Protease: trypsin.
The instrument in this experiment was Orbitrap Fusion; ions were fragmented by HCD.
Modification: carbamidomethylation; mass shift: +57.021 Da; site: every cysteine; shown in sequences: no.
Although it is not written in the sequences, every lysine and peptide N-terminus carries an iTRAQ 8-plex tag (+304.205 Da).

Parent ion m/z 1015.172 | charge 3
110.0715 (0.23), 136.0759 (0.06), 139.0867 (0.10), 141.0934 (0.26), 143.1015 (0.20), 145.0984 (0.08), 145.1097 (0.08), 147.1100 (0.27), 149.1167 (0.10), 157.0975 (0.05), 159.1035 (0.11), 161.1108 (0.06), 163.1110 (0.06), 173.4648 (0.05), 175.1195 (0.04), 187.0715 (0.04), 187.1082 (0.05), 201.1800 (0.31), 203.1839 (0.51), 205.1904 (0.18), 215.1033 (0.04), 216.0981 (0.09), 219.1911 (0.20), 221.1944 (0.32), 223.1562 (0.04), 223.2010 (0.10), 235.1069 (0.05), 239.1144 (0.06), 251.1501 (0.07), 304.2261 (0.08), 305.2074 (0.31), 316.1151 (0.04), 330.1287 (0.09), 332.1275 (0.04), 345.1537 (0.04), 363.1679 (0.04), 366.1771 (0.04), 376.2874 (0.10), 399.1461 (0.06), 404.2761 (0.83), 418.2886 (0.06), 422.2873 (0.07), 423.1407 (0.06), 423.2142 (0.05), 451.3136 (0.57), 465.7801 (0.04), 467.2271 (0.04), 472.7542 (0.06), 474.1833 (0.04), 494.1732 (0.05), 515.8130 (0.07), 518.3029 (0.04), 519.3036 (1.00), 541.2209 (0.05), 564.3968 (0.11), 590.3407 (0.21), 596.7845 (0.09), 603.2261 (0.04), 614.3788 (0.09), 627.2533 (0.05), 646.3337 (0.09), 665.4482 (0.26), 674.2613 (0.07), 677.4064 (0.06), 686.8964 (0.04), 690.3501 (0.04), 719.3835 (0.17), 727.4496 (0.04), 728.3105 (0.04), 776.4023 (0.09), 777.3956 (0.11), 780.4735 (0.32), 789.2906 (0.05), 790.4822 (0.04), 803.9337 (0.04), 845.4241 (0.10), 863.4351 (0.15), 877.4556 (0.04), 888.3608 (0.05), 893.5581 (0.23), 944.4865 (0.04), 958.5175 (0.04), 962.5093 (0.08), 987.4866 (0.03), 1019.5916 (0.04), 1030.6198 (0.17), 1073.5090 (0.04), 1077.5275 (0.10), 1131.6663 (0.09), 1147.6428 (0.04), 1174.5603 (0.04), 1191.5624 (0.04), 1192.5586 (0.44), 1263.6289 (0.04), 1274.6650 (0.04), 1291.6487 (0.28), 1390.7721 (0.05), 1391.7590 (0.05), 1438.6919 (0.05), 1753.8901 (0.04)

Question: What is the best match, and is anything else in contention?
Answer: VN[Deamidated]AEGSVDDVFSQVCTHLDTLK
Conf.: 90%
Alternative assignments: n/a

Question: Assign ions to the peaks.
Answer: immonium H at 110.0715, internal N[Deamidated]A at 187.0715, internal SV at 187.1082, internal VD at 215.1033, internal SQ at 216.0981, internal HL-CO at 223.1562, internal FS at 235.1069, internal TH at 239.1144, internal HL at 251.1501, internal N[Deamidated]AE at 316.1151, internal VDD at 330.1287, internal HLD at 366.1771, a1 at 376.2874, b1 at 404.2761, y1 at 451.3136, y6^2 at 515.8130, b2 at 519.3036, y2 at 564.3968, b3 at 590.3407, y3 at 665.4482, b4 at 719.3835, b5 at 776.4023, y4 at 780.4735, b6-H2O at 845.4241, b6 at 863.4351, y5 at 893.5581, b7-H2O at 944.4865, b7 at 962.5093, y6 at 1030.6198, b8 at 1077.5275, y7 at 1131.6663, b9-H2O at 1174.5603, b9 at 1192.5586, a10 at 1263.6289, y8-NH3 at 1274.6650, b10 at 1291.6487, y9 at 1390.7721, b11 at 1438.6919